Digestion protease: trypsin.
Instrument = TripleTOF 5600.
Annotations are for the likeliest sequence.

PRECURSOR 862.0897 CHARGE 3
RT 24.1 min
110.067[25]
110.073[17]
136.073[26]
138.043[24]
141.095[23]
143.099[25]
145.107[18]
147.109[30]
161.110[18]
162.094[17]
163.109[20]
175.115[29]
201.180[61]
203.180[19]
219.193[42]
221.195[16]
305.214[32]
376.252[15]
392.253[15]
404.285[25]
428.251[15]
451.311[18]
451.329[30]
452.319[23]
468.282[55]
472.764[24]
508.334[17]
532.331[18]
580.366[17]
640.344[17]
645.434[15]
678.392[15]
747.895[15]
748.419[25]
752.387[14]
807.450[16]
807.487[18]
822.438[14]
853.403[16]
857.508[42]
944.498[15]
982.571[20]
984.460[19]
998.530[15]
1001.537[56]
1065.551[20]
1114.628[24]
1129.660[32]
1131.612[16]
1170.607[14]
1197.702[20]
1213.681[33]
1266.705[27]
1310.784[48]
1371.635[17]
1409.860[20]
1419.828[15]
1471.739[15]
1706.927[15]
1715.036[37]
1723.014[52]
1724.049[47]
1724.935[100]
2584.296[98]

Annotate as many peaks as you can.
[(451.311, "y1 +K[iTRAQ8plex]"), (580.366, "y2 +E"), (1371.635, "y8"), (468.282, "b1 +[iTRAQ8plex]-Y"), (807.450, "b4 +PIE"), (944.498, "b5 +H"), (472.764, "b5^2"), (1001.537, "b6 +G"), (1114.628, "b7 +I"), (1213.681, "b8 +V"), (2584.296, "prec"), (110.073, "H immonium"), (136.073, "Y immonium"), (305.214, "whole tag")]

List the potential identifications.
[iTRAQ8plex]-YPIEHGIVNNWDDM[Oxidation]EK[iTRAQ8plex] - confident

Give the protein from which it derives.
Actin (Ahy_A03g016748, A0A445A9X6), residues 71 to 86.

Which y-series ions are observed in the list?
y1, y2 and y8.

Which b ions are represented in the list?
b1, b4, b5, b6, b7 and b8.